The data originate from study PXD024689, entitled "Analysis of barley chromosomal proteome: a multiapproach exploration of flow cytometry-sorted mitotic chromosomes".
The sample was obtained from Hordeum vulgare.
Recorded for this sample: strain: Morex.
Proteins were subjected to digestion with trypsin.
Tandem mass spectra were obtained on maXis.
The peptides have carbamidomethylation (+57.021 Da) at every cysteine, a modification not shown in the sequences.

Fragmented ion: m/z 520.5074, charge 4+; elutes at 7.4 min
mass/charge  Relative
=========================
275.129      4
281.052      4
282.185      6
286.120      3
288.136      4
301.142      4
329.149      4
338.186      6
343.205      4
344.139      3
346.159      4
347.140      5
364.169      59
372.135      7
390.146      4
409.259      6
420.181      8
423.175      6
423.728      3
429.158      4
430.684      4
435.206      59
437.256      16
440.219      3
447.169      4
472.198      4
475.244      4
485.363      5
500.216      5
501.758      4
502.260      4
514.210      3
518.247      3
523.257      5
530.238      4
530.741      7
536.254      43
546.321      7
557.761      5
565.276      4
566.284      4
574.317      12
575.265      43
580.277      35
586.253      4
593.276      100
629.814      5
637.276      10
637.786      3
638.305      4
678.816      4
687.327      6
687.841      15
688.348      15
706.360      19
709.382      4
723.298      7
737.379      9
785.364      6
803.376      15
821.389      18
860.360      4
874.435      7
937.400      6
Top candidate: VTVHHYHGNNVDLGTACGK
Probability: 99%
Modified residues: only the fixed ones
Formula: C88H135N29O28S
Theoretical neutral mass: 2077.9752 Da
Intensity explained: 78%
Backbone bonds with an ion: 12 of 18
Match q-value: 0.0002
Source protein: Predicted protein (F2E1G7)
Position in protein: 70-88
Organism: Hordeum vulgare
Measured neutral mass: 2078.000 Da
Stretches of unproven order: V1-H4, G8-N9, C17-K19
Matched peaks:
| m/z | ion |
|---|---|
| 275.129 | int(HH) |
| 282.185 | b3-H2O |
| 286.120 | int(GNN) |
| 288.136 | y6-H2O 2+ |
| 329.149 | int(NVD) |
| 338.186 | int(TVH) |
| 346.159 | y3-H2O |
| 347.140 | y3-NH3 |
| 364.169 | y3 |
| 390.146 | int(GTAC) |
| 409.259 | a4 |
| 423.175 | int(HGNN) |
| 435.206 | y4 |
| 437.256 | b4 |
| 472.198 | int(YHGN) |
| 475.244 | int(TVHH) |
| 518.247 | y5-H2O |
| 523.257 | b9 2+ |
| 536.254 | y5 |
| 546.321 | a5 |
| 574.317 | b5 |
| 575.265 | y6-H2O |
| 580.277 | b10 2+ |
| 593.276 | y6 |
| 629.814 | b11 2+ |
| 678.816 | b12-NH3 2+ |
| 687.327 | b12 2+ |
| 688.348 | y7-H2O |
| 706.360 | y7 |
| 709.382 | a6 |
| 737.379 | b6 |
| 803.376 | y8-H2O |
| 821.389 | y8 |
| 874.435 | b7 |